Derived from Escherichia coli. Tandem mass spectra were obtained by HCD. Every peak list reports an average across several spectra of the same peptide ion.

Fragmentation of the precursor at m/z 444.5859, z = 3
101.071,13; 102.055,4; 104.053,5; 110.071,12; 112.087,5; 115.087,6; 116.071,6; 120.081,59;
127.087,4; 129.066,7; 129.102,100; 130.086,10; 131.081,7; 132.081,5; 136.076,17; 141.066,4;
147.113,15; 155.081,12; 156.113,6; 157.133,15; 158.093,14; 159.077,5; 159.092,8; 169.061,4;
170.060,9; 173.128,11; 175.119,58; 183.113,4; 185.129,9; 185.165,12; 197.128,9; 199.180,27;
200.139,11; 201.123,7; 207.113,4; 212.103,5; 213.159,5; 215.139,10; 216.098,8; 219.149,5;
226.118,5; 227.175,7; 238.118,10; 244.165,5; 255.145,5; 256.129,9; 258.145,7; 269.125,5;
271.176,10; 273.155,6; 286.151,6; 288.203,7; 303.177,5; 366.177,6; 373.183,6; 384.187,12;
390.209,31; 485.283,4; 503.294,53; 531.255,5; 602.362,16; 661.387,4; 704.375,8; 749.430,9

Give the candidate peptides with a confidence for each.
- AKPGTQFVLSQR (99%)

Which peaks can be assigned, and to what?
175.119 y1
303.177 y2
390.209 y3
503.294 y4
602.362 y5
749.430 y6
200.139 b2
158.093 y1-NH3
286.151 y2-NH3
373.183 y3-NH3
485.283 y4-H2O
183.113 b2-NH3
238.118 internal PGT-H2O
256.129 internal PGT
384.187 internal PGTQ
531.255 internal PGTQF
101.071 Q immonium
112.087 R-NH3 immonium
120.081 F immonium

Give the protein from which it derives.
Tyrosine-protein kinase etk (etk, P38134), residues 194 to 205.

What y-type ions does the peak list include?
y1, y2, y3, y4, y5 and y6.

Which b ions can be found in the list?
b2.